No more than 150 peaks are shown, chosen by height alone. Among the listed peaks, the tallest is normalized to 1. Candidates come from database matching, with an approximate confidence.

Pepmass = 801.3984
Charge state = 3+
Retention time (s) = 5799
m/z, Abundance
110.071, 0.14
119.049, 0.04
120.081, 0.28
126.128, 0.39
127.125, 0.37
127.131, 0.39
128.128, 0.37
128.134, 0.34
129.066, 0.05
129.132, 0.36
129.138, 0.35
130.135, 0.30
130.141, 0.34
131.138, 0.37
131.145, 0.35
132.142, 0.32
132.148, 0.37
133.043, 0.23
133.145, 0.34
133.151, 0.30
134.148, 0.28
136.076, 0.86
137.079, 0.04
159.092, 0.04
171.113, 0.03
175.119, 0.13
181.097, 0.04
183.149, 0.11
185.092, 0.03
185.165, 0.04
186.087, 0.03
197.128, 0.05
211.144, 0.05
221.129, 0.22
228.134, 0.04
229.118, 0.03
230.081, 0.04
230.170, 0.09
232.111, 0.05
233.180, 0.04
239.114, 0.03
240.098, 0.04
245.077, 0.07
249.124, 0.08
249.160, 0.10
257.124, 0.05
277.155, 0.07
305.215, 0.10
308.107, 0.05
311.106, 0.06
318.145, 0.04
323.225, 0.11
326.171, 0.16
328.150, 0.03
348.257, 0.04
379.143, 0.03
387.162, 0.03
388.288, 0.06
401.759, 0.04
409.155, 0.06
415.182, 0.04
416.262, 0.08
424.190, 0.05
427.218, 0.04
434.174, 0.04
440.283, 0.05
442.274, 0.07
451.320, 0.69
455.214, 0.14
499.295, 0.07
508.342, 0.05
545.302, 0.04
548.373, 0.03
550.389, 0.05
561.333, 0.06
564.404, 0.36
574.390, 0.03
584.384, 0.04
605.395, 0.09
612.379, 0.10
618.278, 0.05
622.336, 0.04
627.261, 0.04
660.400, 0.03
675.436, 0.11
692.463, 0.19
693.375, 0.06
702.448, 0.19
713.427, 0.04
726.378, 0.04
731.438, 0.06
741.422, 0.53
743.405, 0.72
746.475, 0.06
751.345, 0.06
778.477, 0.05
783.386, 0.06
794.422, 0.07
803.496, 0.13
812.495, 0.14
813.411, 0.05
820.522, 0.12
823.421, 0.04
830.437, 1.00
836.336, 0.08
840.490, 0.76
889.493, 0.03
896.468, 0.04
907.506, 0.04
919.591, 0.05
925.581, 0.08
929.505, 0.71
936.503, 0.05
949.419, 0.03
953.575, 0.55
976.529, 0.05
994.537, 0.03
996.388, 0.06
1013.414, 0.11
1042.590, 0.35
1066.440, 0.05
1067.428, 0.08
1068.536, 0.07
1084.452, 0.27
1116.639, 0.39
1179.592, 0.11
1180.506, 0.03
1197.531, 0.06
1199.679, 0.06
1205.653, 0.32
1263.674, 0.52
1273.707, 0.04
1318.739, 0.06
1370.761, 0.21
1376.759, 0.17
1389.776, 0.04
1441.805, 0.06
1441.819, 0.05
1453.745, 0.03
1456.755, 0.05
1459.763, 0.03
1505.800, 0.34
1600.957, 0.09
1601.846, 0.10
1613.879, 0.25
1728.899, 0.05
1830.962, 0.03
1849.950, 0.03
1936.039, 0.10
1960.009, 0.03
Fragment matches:
y1	175.12
y3	416.26
y4	545.30
y6	743.41
y7	830.44
y8	929.51
y9	1042.59
y10	1205.65
y11	1318.74
y12	1389.78
b2	249.12
b3	409.16
b5	627.26
b9	1013.41
b10	1084.45
b11	1197.53
y6-NH3	726.38
y7-NH3	813.41
y19-H2O 2+	1068.54
b9-NH3	996.39
b10-H2O	1066.44
b10-NH3	1067.43
b11-NH3	1180.51
a2	221.13
int. GQA	257.12
int. PTE	328.15
int. C[Carbamidomethyl]FA	379.14
int. NSGQ	387.16
int. SPTE	415.18
imm F	120.08
imm C(cam)	133.04
imm Y	136.08
reporter	126.13
reporter	127.13
reporter	127.13
reporter	128.13
reporter	128.13
reporter	129.13
reporter	129.14
reporter	130.14
reporter	130.14
reporter	131.14
reporter	131.15
reporter	132.14
reporter	132.15
reporter	133.15
reporter	133.15
reporter	134.15
imm Y isotope	137.08
Proposed peptide: TFC[Carbamidomethyl]FANSGQALYLVSPTEIQR (prob. 99%)
Error: -0.1 ppm
Matched intensity: 53%
Cleavages seen: 13 of 20
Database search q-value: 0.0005

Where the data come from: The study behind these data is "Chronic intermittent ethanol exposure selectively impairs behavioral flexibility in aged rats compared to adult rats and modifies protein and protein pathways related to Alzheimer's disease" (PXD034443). Origin (species): Rattus norvegicus. Recorded for this sample: material: hippocampus; time: young adult (8 weeks old at start); tmt mix: ethanol gavage and water gavage rats; fraction: 1. Digestion protease: trypsin. Instrument used: Q Exactive HF.